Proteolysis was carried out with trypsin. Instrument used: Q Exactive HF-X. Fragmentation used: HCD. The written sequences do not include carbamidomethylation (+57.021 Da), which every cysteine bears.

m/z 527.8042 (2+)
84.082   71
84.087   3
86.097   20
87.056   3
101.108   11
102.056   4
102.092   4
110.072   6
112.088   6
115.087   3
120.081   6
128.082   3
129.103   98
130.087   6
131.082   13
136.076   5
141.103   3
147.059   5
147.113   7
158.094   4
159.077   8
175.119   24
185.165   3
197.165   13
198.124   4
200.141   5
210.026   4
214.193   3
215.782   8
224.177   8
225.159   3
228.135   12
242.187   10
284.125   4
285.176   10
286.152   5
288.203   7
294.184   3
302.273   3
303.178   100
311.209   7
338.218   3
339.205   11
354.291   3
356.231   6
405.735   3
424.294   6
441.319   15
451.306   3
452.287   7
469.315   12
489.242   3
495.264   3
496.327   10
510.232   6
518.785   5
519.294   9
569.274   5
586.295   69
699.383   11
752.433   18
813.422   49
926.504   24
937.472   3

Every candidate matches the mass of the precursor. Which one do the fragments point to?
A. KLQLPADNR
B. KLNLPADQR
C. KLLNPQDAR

Pick B, KLNLPADQR.

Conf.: 0.99
Fragment annotation: 303.178 = y2; 84.082 = imm(K-NH3); 586.295 = y5; 813.422 = y7; 175.119 = y1; 926.504 = y8; 86.097 = imm(L/I); 752.433 = b7; 441.319 = a4; 228.135 = internal LN; 469.315 = b4; 101.108 = a1; 699.383 = y6; 339.205 = b3-NH3; 242.187 = b2; 519.294 = p-NH3 2+; 224.177 = b2-H2O; 452.287 = b4-NH3; 356.231 = b3; 112.088 = imm(R-NH3); 569.274 = y5-NH3; 286.152 = y2-NH3; 200.141 = internal LN-CO; 158.094 = y1-NH3; 284.125 = internal PAD; 451.306 = b4-H2O; 489.242 = y4; 338.218 = b3-H2O; 214.193 = a2; 87.056 = imm(N); 225.159 = b2-NH3